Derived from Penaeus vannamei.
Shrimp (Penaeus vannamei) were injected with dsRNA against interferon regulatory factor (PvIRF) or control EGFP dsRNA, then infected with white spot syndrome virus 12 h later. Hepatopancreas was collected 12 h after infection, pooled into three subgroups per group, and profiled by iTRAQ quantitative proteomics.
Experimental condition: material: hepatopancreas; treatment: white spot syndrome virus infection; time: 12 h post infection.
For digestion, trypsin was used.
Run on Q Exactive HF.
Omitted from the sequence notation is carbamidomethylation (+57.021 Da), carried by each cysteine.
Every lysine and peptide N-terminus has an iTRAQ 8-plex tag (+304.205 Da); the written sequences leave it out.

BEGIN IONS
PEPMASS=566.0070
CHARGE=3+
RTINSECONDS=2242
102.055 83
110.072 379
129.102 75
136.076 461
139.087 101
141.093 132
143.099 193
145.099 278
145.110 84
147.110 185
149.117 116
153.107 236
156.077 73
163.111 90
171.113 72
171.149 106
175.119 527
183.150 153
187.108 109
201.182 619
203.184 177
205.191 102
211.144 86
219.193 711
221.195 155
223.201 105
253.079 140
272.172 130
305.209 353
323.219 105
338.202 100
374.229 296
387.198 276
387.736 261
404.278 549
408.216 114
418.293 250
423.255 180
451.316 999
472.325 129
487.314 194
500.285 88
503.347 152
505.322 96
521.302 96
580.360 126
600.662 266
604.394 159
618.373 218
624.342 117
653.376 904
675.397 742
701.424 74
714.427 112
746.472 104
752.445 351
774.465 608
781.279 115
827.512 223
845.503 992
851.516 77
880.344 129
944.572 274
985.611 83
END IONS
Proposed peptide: VVDGVAVVSDK (very strong, 99%)
Modifications: only the fixed ones
Elemental formula: C61[13C]14H130N18[15N]2O23
Calculated mass: 1695.0028 Da
Error: -2.1 ppm
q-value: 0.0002
Protein: Sodium/glucose cotransporter 4 (C7M84_022026, A0A423UBD4)
Residues: 565-575
Observed mass: 1694.999 Da
Fragment assignments: [(404.278, "b1"), (451.316, "y1"), (503.347, "b2"), (618.373, "b3"), (653.376, "y3"), (675.397, "b4"), (746.472, "a5"), (752.445, "y4"), (774.465, "b5"), (845.503, "b6"), (851.516, "y5"), (944.572, "b7")]